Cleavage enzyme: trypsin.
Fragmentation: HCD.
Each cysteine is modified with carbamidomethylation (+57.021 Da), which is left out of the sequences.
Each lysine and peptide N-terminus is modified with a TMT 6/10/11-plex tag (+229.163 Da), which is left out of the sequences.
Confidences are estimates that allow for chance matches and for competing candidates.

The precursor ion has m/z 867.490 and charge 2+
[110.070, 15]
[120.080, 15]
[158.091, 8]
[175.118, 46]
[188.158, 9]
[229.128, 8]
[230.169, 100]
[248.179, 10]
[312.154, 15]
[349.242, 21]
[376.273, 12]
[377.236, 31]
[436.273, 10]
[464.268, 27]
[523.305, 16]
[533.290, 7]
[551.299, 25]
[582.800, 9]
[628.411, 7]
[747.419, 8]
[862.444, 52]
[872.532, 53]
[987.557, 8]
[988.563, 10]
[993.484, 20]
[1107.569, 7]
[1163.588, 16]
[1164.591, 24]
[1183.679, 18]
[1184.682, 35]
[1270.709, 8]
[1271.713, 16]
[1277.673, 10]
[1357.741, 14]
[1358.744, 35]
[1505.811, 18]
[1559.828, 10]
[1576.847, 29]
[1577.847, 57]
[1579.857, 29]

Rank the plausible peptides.
1) FSSPVDMLGLVLAR | 99%

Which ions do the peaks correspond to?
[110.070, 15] unassigned
[120.080, 15] immonium F
[158.091, 8] y1-17
[175.118, 46] y1
[188.158, 9] unassigned
[229.128, 8] y2-17
[230.169, 100] tag ion
[248.179, 10] unassigned
[312.154, 15] internal PVD
[349.242, 21] a1
[376.273, 12] unassigned
[377.236, 31] b1
[436.273, 10] a2
[464.268, 27] b2
[523.305, 16] a3
[533.290, 7] b3-18
[551.299, 25] b3
[582.800, 9] unassigned
[628.411, 7] y6
[747.419, 8] b5
[862.444, 52] b6
[872.532, 53] y8
[987.557, 8] y9
[988.563, 10] y9 isotope
[993.484, 20] b7
[1107.569, 7] unassigned
[1163.588, 16] b9
[1164.591, 24] unassigned
[1183.679, 18] y11
[1184.682, 35] unassigned
[1270.709, 8] y12
[1271.713, 16] unassigned
[1277.673, 10] unassigned
[1357.741, 14] y13
[1358.744, 35] unassigned
[1505.811, 18] unassigned
[1559.828, 10] unassigned
[1576.847, 29] unassigned
[1577.847, 57] unassigned
[1579.857, 29] unassigned